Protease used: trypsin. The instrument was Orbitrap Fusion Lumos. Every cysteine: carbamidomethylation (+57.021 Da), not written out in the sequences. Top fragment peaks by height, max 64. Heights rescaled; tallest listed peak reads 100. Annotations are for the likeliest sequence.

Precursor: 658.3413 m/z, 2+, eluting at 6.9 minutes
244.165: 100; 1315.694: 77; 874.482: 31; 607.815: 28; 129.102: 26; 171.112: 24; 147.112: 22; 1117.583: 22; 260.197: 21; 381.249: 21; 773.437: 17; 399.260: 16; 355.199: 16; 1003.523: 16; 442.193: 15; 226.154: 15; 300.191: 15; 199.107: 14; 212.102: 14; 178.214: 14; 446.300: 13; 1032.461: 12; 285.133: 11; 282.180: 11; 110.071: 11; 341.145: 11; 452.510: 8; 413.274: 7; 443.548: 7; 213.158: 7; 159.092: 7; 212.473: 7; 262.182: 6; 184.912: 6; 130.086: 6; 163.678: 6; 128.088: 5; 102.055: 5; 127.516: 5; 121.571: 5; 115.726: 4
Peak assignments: 147.112 is y1 +K, 244.165 is y2 +P, 773.437 is y7, 874.482 is y8 +T, 1003.523 is y9 +E, 1117.583 is y10 +N, 607.815 is y11++ +P, 199.107 is b2 +TP, 442.193 is b4 +NE, 129.102 is y1-H2O, 130.086 is y1-NH3, 226.154 is y2-H2O, 355.199 is y3-H2O, 171.112 is a2, 212.102 is internal PN, 213.158 is internal VL, 282.180 is internal SVL-H2O, 300.191 is internal SVL, 341.145 is internal PNE, 102.055 is imm E
Putative IDs:
#1 TPNETTSVLEPK [99%]
Elemental formula: C56H94N14O22
Calculated mass: 1314.6667 Da
Explained intensity: 60%
Bond coverage: 7 of 11
Observed mass: 1314.668 Da
Residues the ladder does not order: T6-E10